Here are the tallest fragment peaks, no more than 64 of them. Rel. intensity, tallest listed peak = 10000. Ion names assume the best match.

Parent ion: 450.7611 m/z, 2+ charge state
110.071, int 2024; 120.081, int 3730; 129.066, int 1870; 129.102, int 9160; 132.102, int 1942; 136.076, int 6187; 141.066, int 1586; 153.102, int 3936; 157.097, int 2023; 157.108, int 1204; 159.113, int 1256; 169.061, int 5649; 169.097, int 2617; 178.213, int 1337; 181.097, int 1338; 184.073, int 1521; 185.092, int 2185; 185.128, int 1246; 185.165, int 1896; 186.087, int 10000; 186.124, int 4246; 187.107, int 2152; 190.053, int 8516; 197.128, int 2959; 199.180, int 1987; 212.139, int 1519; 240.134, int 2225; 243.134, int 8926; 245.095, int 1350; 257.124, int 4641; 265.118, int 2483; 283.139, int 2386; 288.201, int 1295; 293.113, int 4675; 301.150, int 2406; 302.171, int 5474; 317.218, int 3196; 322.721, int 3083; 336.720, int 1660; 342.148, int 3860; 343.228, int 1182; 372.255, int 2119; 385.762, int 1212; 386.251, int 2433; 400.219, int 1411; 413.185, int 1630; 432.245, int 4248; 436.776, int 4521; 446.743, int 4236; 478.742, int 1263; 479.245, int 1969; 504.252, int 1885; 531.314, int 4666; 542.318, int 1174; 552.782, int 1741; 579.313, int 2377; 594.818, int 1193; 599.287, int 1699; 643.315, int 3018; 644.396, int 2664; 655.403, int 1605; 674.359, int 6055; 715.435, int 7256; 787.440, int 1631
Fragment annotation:
132.102 → y(1)
317.218 → y(3)
432.245 → y(4)
531.314 → y(5)
644.396 → y(6)
715.435 → y(7)
186.087 → b(2)
257.124 → b(3)
169.061 → b(2)-NH3
301.150 → int DGK
400.219 → int VDGK
Hits:
  GQALVDGKI [firm]
Mods: none | Formula: C39H69N11O13 | Intensity explained: 25% | Bonds covered: 6 of 8 | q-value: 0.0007 | Observed mass: 899.508 Da | Order not fixed by the main ion series: G1-Q2, G7-K8

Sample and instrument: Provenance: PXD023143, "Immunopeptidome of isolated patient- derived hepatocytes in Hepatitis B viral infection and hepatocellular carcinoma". This one is from Homo sapiens. The sample: extract: HLA-I bound peptides (immunoprecipitation). Peptides analyzed as is, no protease digest. Fragmentation: HCD; instrument: Orbitrap Fusion Lumos.